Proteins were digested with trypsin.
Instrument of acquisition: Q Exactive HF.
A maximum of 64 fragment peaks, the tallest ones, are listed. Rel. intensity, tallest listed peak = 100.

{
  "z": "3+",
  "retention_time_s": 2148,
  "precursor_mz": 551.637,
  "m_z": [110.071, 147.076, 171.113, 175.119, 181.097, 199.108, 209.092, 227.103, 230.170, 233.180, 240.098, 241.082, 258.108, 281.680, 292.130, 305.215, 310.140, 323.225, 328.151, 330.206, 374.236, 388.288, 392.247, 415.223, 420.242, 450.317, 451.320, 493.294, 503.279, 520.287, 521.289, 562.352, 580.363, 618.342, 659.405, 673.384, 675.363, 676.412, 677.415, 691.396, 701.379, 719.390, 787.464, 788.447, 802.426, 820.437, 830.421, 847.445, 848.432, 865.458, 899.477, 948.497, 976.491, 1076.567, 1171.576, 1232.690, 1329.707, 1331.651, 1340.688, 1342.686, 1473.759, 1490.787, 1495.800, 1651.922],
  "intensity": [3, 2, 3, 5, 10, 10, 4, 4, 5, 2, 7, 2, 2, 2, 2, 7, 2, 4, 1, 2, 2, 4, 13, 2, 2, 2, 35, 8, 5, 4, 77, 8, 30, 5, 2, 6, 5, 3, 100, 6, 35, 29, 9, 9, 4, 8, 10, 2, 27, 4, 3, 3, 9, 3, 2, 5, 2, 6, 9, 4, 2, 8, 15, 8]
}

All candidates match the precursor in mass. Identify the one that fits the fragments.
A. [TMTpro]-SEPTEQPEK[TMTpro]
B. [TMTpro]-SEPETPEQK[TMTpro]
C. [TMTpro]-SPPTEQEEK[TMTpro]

Option: A; peptide: [TMTpro]-SEPTEQPEK[TMTpro].

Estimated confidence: 99%
Matched peaks:
171.11 int. PT-28
181.10 int. PT-18
199.11 int. PT
209.09 int. EP-18
227.10 int. EP
240.10 int. EQ-18
258.11 int. EQ
281.68 y2-18^2+
305.22 tag ion
310.14 int. EPT-18
328.15 int. EPT
330.21 y3-18^2+
392.25 b1
451.32 y1
493.29 a2
503.28 b2-18
521.29 b2
562.35 y2-18
580.36 y2
618.34 b3
659.41 y3-18
677.42 y3
691.40 a4
701.38 b4-18
719.39 b4
787.46 y4-18
788.45 y4-17
820.44 a5
830.42 b5-18
848.43 b5
948.50 a6
976.49 b6